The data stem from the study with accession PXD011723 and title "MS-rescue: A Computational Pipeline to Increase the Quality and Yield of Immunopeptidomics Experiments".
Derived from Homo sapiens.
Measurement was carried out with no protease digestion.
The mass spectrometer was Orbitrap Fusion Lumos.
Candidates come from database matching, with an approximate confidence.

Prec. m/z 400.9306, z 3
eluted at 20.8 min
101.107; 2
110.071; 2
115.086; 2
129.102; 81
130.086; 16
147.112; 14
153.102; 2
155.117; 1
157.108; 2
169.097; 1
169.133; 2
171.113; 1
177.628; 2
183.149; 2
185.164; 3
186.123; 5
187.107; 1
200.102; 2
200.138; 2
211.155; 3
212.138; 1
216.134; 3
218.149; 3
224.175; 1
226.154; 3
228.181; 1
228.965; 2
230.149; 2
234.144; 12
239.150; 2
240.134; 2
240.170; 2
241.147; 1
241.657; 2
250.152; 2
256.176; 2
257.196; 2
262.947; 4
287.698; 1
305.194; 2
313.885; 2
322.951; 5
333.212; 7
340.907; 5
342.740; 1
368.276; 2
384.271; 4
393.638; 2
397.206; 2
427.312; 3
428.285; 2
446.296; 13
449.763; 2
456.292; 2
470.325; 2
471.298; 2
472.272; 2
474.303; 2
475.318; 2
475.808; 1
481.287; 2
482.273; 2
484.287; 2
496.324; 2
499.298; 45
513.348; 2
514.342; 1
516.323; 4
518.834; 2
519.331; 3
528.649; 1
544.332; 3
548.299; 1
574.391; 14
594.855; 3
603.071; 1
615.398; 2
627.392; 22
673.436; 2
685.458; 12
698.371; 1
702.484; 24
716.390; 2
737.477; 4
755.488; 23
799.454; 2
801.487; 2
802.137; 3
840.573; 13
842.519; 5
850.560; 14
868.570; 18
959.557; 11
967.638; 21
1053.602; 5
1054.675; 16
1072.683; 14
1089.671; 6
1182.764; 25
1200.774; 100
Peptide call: RVKDKKIVSK (firm)
Formula: C53H101N17O14
Precursor error: -1.2 ppm
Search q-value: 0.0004
Source protein: Homeobox protein Hox-D13 (HOXD13, P35453)
Organism: Homo sapiens
Measured neutral mass: 1199.770 Da
Residues the ladder does not order: R1-V2
Matched peaks: imm(K) (101.11), y1-H2O (129.10), y1-NH3 (130.09), y1 (147.11), int VS-H2O (169.10), int VS (187.11), y2-H2O (216.13), a2 (228.18), y2 (234.14), b2-NH3 (239.15), b4-H2O^2+ (241.15), b4^2+ (250.15), b2 (256.18), int KK (257.20), y5^2+ (287.70), b5-H2O^2+ (305.19), y3 (333.21), y6-H2O^2+ (342.74), b3 (384.27), y4-H2O (428.29), y4 (446.30), b8-H2O^2+ (475.32), b8-NH3^2+ (475.81), b4-H2O (481.29), b4-NH3 (482.27), b4 (499.30), b9-H2O^2+ (518.83), y5 (574.39), b5 (627.39), y6-NH3 (685.46), y6 (702.48), b6-H2O (737.48), b6 (755.49), a7 (840.57), b7-H2O (850.56), b7 (868.57), b8 (967.64), b9 (1054.68), precursor (1200.77)